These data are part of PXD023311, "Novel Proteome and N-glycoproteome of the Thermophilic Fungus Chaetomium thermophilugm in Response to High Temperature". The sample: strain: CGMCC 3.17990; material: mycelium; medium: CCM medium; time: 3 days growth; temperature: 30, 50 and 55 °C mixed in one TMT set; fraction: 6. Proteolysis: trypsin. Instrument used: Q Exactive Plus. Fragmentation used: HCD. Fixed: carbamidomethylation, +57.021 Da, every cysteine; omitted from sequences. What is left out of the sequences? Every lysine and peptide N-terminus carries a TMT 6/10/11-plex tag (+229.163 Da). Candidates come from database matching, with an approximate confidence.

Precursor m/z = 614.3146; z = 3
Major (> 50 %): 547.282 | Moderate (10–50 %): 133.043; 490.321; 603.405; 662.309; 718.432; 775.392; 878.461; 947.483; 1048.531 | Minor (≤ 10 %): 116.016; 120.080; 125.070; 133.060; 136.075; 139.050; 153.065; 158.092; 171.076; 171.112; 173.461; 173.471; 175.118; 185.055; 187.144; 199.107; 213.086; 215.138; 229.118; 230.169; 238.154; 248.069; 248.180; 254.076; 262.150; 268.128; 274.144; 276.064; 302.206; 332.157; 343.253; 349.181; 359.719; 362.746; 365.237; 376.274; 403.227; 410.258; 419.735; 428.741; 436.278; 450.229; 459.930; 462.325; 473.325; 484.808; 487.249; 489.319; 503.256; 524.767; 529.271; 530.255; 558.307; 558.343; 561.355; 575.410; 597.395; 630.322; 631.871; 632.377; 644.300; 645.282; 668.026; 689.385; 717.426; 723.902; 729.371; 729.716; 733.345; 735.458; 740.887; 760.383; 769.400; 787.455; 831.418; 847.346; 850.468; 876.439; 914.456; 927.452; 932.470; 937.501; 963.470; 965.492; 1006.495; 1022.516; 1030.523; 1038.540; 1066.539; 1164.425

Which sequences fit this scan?
LFIDCSTIDPTSSR [99%]

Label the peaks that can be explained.
120.080: imm. F, 133.043: imm. C(cam), 158.092: y1-NH3, 171.112: internal-PT-CO, 175.118: y1, 187.144: internal-TI-CO, 199.107: internal-PT, 213.086: internal-DP, 215.138: internal-TI, 229.118: internal-ID, 230.169: cleaved tag, 248.069: internal-CS, 262.150: y2, 274.144: y5^2, 276.064: internal-DC, 332.157: y3-NH3, 343.253: b1, 349.181: y3, 450.229: y4, 462.325: a2, 490.321: b2, 529.271: y5-H2O, 530.255: y5-NH3, 547.282: y5, 575.410: a3, 603.405: b3, 644.300: y6-H2O, 645.282: y6-NH3, 662.309: y6, 718.432: b4, 775.392: y7, 850.468: a5, 876.439: y8, 878.461: b5, 937.501: a6, 947.483: b6-H2O, 963.470: y9, 965.492: b6, 1038.540: a7, 1048.531: b7-H2O, 1066.539: b7